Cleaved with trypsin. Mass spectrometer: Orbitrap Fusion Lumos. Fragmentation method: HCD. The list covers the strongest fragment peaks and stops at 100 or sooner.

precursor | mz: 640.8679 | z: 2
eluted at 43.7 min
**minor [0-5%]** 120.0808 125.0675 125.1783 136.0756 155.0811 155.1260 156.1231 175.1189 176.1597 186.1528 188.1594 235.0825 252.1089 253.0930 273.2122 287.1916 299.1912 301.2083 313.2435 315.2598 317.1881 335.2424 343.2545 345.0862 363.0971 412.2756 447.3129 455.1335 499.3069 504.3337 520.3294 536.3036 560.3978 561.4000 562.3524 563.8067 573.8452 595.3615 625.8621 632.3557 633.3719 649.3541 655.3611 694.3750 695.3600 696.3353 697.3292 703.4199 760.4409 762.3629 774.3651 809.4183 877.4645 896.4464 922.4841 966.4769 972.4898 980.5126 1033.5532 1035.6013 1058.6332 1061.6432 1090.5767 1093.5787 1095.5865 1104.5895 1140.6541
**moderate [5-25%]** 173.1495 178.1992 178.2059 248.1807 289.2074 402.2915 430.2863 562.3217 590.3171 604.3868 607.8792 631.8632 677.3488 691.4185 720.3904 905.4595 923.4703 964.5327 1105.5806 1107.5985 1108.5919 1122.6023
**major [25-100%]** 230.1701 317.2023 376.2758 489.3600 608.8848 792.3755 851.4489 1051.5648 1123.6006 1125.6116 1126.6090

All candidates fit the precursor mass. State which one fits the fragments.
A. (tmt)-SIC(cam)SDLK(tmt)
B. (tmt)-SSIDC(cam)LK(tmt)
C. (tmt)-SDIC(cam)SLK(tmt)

A, peptide (tmt)-SIC(cam)SDLK(tmt). A count of matched b and y ions gives 12 for A, 7 for B and 6 for C.

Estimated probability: 99%
Ions assigned: {"376.2758": "y1", "489.3600": "y2", "604.3868": "y3", "691.4185": "y4", "851.4489": "y5", "964.5327": "y6", "317.2023": "b1", "430.2863": "b2", "590.3171": "b3", "677.3488": "b4", "792.3755": "b5", "905.4595": "b6", "412.2756": "b2-H2O", "774.3651": "b5-H2O", "289.2074": "a1", "402.2915": "a2", "562.3217": "a3", "649.3541": "a4", "877.4645": "a6", "631.8632": "parent-H2O++", "632.3557": "parent-NH3++", "345.0862": "int C(cam)SD-H2O", "363.0971": "int C(cam)SD", "230.1701": "intact tag"}